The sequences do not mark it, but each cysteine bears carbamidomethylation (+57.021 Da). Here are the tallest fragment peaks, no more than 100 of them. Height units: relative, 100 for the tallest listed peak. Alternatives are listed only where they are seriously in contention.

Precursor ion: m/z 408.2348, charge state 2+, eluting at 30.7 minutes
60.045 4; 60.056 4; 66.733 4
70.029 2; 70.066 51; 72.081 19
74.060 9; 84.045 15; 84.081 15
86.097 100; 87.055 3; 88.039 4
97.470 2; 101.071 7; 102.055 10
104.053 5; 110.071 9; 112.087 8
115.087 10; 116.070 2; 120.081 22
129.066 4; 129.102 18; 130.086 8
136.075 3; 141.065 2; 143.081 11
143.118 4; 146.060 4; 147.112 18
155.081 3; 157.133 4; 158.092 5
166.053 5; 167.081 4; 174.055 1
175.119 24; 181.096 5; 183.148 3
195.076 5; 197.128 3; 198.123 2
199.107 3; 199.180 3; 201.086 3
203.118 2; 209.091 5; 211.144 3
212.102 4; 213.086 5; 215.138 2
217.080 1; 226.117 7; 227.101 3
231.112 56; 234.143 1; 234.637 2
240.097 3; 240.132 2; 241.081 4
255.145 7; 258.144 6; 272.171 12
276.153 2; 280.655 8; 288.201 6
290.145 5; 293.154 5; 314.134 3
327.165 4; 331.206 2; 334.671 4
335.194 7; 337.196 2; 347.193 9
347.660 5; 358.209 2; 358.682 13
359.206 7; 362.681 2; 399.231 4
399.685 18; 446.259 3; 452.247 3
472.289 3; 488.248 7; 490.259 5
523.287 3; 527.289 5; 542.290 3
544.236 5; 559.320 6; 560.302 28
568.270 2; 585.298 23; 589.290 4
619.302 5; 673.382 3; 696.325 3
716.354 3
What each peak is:
147.112	y1 +K
234.143	y2 +S
335.194	y3 +T
560.302	y5 +PQ
280.655	y5++
673.382	y6 +L
337.196	y6++
143.081	b2 +AA
129.102	y1-H2O
130.086	y1-NH3
542.290	y5-H2O
115.087	a2
399.231	p-H2O++
327.165	int PQT
60.045	S immonium
70.066	P immonium
74.060	T immonium
84.045	Q-NH3 immonium
84.081	K-NH3 immonium
86.097	L/I immonium
101.071	Q immonium
Proposed peptide: AALPQTSK 0.95
Elemental formula: C35H62N10O12
Error: +0.2 ppm
Backbone bonds with an ion: 5 of 7
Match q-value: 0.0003
From protein: Proline rich 36 (Prr36, E9PV26)
Species: Mus musculus
Measured neutral mass: 814.455 Da
Order not fixed by the main ion series: P4-Q5

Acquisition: Biological source: Mus musculus. Recorded for this sample: genotype: wild type. Protein cleavage by trypsin. The instrument in this experiment was Q Exactive Plus; ions were fragmented by HCD.